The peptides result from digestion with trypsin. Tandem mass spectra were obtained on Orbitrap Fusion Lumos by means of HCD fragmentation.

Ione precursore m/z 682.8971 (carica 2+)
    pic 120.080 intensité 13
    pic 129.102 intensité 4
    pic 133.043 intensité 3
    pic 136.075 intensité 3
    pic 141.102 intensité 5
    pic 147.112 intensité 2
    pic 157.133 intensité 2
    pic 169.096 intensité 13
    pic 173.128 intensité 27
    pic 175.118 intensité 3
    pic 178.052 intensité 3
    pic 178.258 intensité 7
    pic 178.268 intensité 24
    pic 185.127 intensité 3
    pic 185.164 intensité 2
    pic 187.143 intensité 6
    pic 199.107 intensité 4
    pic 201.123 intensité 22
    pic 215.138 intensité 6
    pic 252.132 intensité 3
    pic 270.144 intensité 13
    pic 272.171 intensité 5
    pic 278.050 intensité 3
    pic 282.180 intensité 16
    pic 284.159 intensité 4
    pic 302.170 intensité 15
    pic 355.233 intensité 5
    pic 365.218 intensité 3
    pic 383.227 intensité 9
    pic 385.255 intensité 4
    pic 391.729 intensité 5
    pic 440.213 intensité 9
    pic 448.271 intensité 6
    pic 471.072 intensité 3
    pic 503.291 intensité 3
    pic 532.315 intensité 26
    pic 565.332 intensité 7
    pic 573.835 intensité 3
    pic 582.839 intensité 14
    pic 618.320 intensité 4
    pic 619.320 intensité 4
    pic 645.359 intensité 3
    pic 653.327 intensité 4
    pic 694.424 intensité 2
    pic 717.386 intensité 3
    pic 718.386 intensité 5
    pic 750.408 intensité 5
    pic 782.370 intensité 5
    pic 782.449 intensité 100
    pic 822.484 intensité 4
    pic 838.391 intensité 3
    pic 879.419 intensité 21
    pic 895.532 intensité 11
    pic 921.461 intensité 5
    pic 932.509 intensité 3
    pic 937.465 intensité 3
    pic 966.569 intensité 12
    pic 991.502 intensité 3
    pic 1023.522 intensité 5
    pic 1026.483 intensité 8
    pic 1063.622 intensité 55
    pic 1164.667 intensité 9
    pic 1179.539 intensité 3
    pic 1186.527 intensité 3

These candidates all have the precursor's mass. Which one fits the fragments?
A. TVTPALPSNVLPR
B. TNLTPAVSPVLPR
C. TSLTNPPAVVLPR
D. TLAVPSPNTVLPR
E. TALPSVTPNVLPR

TVTPALPSNVLPR, candidate A.

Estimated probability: 99%
Peaks accounted for:
| m/z | ion |
|---|---|
| 175.118 | y1 +R |
| 272.171 | y2 +P |
| 385.255 | y3 +L |
| 782.449 | y7 |
| 391.729 | y7^2 |
| 895.532 | y8 +L |
| 448.271 | y8^2 |
| 966.569 | y9 +A |
| 1063.622 | y10 +P |
| 532.315 | y10^2 |
| 1164.667 | y11 +T |
| 582.839 | y11^2 |
| 201.123 | b2 +TV |
| 302.170 | b3 +T |
| 573.835 | y11-H2O^2 |
| 284.159 | b3-H2O |
| 565.332 | b6-H2O |
| 173.128 | a2 |
| 141.102 | internal PA-CO |
| 157.133 | internal AL-CO |
| 169.096 | internal PA |
| 185.127 | internal AL |
| 199.107 | internal TP |
| 252.132 | internal TPA-H2O |
| 270.144 | internal TPA |
| 282.180 | internal PAL |
| 383.227 | internal TPAL |
Probable co-eluting peptide: ITHSPLTIC[+57.0215]FPEYTGANK (3+), giving y1 147.112, b2 215.138, y6 653.327, b7 750.408, y7 782.370, y8 879.419, b9 1023.522, y9 1026.483